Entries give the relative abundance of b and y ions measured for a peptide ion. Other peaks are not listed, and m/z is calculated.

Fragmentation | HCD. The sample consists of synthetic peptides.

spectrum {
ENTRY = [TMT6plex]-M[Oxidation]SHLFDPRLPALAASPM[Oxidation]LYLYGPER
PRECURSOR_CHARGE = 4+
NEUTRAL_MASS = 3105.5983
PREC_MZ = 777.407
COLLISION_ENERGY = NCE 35
mz | int | Annotation
175.12 | 22.0 | y1
301.15 | 12.0 | b3^2
311.15 | 1.0 | y5^2
357.69 | 6.0 | b4^2
377.21 | 4.0 | b1
401.21 | 11.0 | y3
458.24 | 49.0 | y4
464.24 | 3.0 | b2
480.59 | 1.0 | b10^3
488.74 | 15.0 | b6^2
504.27 | 4.0 | b11^3
541.97 | 10.0 | b12^3
565.65 | 16.0 | b13^3
589.33 | 7.0 | b14^3
601.30 | 11.0 | b3
615.32 | 2.0 | b8^2
618.34 | 6.0 | b15^3
621.30 | 76.0 | y5
627.81 | 27.0 | y10^2
671.86 | 2.0 | b9^2
678.70 | 2.0 | y18^3
699.70 | 2.0 | b17^3
714.38 | 5.0 | b4
734.38 | 66.0 | y6
755.91 | 15.0 | b11^2
812.45 | 25.0 | b12^2
847.97 | 28.0 | b13^2
883.48 | 22.0 | b14^2
897.45 | 69.0 | y7
927.00 | 35.0 | b15^2
976.48 | 100.0 | b6
1010.53 | 45.0 | y8
1017.55 | 8.0 | y18^2
1049.04 | 8.0 | b17^2
1066.07 | 5.0 | y19^2
1157.57 | 8.0 | y9
1254.62 | 12.0 | y10
}

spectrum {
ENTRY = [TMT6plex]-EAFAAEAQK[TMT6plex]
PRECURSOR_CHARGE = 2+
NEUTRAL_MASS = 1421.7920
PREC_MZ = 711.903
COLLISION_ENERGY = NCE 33
mz | int | Annotation
359.21 | 100.0 | b1
376.28 | 75.0 | y1
430.25 | 87.5 | b2
504.33 | 50.0 | y2
575.37 | 87.5 | y3
577.32 | 87.5 | b3
648.36 | 75.0 | b4
704.41 | 62.5 | y4
719.39 | 62.5 | b5
775.45 | 62.5 | y5
846.49 | 50.0 | y6
848.44 | 75.0 | b6
919.47 | 37.5 | b7
993.56 | 37.5 | y7
1047.53 | 25.0 | b8
1064.59 | 37.5 | y8
}

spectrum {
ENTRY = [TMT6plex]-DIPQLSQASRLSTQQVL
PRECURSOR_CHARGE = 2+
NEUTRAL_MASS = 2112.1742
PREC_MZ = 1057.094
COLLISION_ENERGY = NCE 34
mz | int | Annotation
132.10 | 1.0 | y1
231.17 | 2.0 | y2
345.20 | 100.0 | b1
458.28 | 38.0 | b2
555.33 | 3.0 | b3
663.37 | 3.0 | b10^2
683.39 | 9.0 | b4
763.43 | 1.0 | b12^2
796.48 | 5.0 | b5
813.95 | 1.0 | b13^2
828.46 | 2.0 | y15^2
877.98 | 6.0 | b14^2
883.51 | 2.0 | b6
942.01 | 12.0 | b15^2
944.55 | 2.0 | y8
991.55 | 6.0 | b16^2
1011.57 | 3.0 | b7
1031.58 | 2.0 | y9
1082.60 | 1.0 | b8
1102.62 | 2.0 | y10
1169.64 | 1.0 | b9
1230.68 | 2.0 | y11
1317.71 | 7.0 | y12
1430.80 | 4.0 | y13
1558.85 | 1.0 | y14
1655.91 | 21.0 | y15
1768.99 | 5.0 | y16
}